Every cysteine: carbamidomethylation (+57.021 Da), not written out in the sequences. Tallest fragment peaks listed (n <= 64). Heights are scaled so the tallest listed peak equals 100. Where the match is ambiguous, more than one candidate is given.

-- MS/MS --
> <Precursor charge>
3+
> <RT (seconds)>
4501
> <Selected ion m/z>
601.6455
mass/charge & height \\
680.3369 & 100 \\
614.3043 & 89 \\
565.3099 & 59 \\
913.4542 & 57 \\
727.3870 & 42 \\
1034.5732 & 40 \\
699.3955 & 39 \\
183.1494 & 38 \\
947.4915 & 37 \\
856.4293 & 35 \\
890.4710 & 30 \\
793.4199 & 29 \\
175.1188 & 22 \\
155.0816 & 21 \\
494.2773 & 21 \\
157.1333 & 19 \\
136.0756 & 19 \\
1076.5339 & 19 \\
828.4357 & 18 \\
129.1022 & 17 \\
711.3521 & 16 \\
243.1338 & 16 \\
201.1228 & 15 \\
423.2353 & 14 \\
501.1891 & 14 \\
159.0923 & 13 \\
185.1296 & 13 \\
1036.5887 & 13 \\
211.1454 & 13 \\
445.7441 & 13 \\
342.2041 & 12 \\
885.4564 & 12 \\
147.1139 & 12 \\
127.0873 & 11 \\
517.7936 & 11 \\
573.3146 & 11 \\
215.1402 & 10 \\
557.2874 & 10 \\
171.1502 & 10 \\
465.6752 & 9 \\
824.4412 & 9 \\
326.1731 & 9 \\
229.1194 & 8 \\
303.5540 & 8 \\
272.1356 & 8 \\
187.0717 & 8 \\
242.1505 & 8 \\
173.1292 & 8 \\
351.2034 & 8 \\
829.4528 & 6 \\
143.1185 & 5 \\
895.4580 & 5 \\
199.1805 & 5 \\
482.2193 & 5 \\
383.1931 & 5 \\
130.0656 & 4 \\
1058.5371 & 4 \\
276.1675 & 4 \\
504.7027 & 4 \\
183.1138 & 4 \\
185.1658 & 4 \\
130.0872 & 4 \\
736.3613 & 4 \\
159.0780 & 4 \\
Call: RDVWGIEGPIDAAFTR
Conf.: 0.99
Modified residues: none; Formula: C81H123N23O24; Calculated monoisotopic mass: 1801.9111 Da; Error: +2.0 ppm; Share of listed intensity explained: 73%; Backbone bonds with an ion: 13 of 15; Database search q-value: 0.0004; Measured neutral mass: 1801.915 Da; Peptide ends: one end was not made by the enzyme; Order not fixed by the main ion series: R1-D2, V3-W4
Annotated peaks:
175.1188 y1+
276.1675 y2+
423.2353 y3+
494.2773 y4+
565.3099 y5+
680.3369 y6+
793.4199 y7+
890.4710 y8+
445.7441 y8++
947.4915 y9+
1076.5339 y10+
272.1356 b2+
557.2874 b4+
614.3043 b5+
727.3870 b6+
856.4293 b7+
913.4542 b8+
1058.5371 y10-H2O+
895.4580 b8-H2O+
699.3955 a6+
828.4357 a7+
885.4564 a8+
127.0873 internal-GP-CO
155.0816 internal-GP
159.0780 internal-EG-CO
183.1494 internal-PI-CO
187.0717 internal-EG
201.1228 internal-ID-CO
211.1454 internal-PI
215.1402 internal-IE-CO
229.1194 internal-ID
243.1338 internal-IE
326.1731 internal-PID
383.1931 internal-GPID
159.0923 imm(W)

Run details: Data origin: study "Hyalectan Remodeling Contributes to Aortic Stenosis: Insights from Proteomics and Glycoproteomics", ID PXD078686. Origin (species): Homo sapiens. Proteins were proteolysed with trypsin. Acquisition details: instrument Q Exactive HF, fragmentation HCD.